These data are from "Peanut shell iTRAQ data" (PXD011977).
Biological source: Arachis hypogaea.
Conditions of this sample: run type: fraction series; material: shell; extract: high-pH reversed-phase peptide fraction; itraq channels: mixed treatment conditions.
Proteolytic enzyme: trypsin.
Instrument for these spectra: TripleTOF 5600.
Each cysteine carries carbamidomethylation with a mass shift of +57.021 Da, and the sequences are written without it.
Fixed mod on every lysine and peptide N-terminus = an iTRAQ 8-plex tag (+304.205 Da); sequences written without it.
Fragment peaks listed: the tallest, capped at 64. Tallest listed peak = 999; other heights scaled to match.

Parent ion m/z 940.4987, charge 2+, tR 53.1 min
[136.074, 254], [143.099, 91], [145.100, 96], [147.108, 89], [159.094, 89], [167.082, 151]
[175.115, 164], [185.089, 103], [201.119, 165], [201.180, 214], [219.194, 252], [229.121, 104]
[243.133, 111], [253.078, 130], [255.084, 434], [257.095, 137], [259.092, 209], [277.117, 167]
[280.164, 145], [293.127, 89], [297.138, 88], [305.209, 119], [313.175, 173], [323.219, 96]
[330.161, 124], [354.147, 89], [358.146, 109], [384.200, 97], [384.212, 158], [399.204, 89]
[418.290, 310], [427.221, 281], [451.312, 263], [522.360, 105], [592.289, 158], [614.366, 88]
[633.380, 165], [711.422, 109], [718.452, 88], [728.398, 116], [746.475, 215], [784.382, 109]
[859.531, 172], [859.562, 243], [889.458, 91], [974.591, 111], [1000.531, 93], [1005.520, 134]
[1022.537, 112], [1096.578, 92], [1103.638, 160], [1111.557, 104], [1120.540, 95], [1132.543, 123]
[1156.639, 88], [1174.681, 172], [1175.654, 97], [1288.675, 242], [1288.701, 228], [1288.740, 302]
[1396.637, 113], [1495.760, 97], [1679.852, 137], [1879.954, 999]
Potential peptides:
- LSQILN(deam)EANPSIEF - 99%
PTMs: deamidation on N6
Elemental formula: C77[13C]7H134N19[15N]O28
Theoretical neutral mass: 1878.9882 Da
Matched intensity: 19%
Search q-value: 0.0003
Order taken from the database: S2-Q3, P10-F14
Explained peaks: 277.117 = y2-H2O, 418.290 = b1, 592.289 = y5, 633.380 = b3, 746.475 = b4, 859.562 = b5, 974.591 = b6, 1103.638 = b7, 1156.639 = b8-H2O, 1174.681 = b8, 1288.701 = b9